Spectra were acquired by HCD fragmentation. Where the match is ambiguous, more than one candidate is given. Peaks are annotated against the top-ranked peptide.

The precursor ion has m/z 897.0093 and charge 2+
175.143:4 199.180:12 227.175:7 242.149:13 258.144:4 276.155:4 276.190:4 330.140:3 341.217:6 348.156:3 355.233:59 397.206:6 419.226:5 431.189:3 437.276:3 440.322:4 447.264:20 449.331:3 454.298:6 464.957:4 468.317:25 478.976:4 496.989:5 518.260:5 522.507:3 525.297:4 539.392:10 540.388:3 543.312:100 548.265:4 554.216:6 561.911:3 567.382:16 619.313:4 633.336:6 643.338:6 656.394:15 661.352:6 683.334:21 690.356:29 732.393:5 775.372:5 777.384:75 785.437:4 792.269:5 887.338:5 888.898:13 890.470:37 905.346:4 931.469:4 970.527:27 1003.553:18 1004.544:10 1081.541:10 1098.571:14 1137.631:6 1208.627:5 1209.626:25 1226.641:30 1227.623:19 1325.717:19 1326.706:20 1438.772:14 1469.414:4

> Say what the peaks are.
276.155 y2 +EK
543.312 y5 +PGL
656.394 y6 +L
785.437 y7 +E
970.527 y9 +GQ
1098.571 y10 +Q
1226.641 y11 +Q
1325.717 y12 +V
1438.772 y13 +L
227.175 b2 +LL
355.233 b3 +Q
468.317 b4 +L
567.382 b5 +V
1137.631 b10
258.144 y2-H2O
525.297 y5-H2O
1081.541 y10-NH3
1208.627 y11-H2O
1209.626 y11-NH3
199.180 a2
440.322 a4
539.392 a5
242.149 int LQ
341.217 int QLV
397.206 int ELPG
454.298 int LQLV

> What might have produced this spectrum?
LLQLVQQGQELPGLEK (prob. 0.99)

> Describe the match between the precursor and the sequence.
The theoretical value, m/z 897.0120, yields a relative error of -3.0 ppm.

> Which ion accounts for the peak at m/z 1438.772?
What appears at m/z 1438.772 is y13, namely the last 13 residues (LVQQGQELPGLEK), charge 1+.